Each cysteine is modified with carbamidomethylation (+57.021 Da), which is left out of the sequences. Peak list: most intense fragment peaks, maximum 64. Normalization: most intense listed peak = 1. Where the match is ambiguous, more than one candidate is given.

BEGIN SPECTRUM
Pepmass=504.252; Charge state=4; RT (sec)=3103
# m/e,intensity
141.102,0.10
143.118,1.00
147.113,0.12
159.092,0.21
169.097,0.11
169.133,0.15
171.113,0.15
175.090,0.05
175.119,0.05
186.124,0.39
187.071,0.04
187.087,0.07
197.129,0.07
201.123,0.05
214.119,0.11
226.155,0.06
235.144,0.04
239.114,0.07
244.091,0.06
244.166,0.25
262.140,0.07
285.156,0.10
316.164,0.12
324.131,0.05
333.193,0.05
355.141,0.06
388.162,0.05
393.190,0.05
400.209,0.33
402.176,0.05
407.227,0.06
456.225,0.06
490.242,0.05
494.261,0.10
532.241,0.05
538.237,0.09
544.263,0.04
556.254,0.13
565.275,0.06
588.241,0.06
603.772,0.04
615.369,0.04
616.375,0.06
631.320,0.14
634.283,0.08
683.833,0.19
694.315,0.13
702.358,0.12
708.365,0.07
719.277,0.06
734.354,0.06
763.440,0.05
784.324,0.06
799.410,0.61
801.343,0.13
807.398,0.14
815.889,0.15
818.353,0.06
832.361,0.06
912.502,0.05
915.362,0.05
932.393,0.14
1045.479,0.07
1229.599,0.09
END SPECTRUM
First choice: GINVYTHGEMLPAHSYPK
Assignment confidence: 0.99
Modified residues: none
Bond coverage: 14 of 17
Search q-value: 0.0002
Source protein: Hydroxylamine reductase (hcp, A0ABX6ELZ8)
Position in protein: 268-285
Peak labels:
141.102	int. PA-CO
143.118	a2
147.113	y1
169.097	int. PA
171.113	b2
186.124	int. NV-CO
187.071	int. GE
214.119	int. NV
226.155	y2-H2O
239.114	int. TH
244.166	y2
285.156	b3
316.164	y5++
324.131	int. HGE
388.162	int. HSY
393.190	int. PAHS
400.209	y7++
402.176	int. YTH
407.227	y3
456.225	y12+++
494.261	y4
544.263	y14+++
556.254	int. PAHSY
631.320	y5
683.833	y12++
702.358	y6
734.354	y13++
799.410	y7
815.889	y14++
912.502	y8
1229.599	y11

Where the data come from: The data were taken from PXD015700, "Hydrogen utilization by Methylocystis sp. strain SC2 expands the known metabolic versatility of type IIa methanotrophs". The sample originates from Methylocystis hydrogenophila. The study tests whether the type IIa methanotroph Methylocystis sp. strain SC2 can use hydrogen together with methane to raise biomass and protein yield. Cultures were grown at different CH4/O2 ratios with or without added H2, and their proteomes were compared by label-free proteomics. The sample: strain: SC2; material: cells. Proteolysis: trypsin. Acquired on Q Exactive.